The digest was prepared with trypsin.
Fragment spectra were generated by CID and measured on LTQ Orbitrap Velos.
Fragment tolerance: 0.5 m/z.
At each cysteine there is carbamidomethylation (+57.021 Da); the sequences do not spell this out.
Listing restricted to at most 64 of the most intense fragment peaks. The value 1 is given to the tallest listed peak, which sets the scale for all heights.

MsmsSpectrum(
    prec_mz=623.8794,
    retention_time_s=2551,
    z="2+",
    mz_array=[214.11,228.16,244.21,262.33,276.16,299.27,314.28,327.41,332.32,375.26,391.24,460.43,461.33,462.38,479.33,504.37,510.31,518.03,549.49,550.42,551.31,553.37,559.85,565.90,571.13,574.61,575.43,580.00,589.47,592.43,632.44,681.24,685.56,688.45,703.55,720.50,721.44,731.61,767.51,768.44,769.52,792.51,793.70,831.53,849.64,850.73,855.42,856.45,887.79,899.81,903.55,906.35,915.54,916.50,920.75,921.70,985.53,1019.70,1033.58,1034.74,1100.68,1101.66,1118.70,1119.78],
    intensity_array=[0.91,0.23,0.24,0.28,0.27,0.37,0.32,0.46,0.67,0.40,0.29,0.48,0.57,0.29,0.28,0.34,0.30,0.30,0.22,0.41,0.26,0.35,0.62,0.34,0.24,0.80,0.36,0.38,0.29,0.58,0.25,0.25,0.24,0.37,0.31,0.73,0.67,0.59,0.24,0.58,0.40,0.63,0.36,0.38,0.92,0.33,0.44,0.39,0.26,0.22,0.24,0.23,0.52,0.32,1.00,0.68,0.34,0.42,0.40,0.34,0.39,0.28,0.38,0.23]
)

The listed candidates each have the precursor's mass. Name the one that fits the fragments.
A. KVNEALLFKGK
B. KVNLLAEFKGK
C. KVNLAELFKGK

Best fit: C
The counts of b and y ions that match are 12 for A, 12 for B and 14 for C.

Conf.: 85%
Alternative assignments: VNLAELFKGKK (10%)
Peak assignments (best match):
228.16  b2
314.28  a3
332.32  y3
461.33  y4-H2O
479.33  y4
510.31  y9^2
559.85  y10^2
592.43  y5
721.44  y6
768.44  b7
792.51  y7
793.70  y7 isotope
915.54  b8
916.50  b8 isotope
1019.70  y9
1100.68  b10
1118.70  y10
1119.78  y10 isotope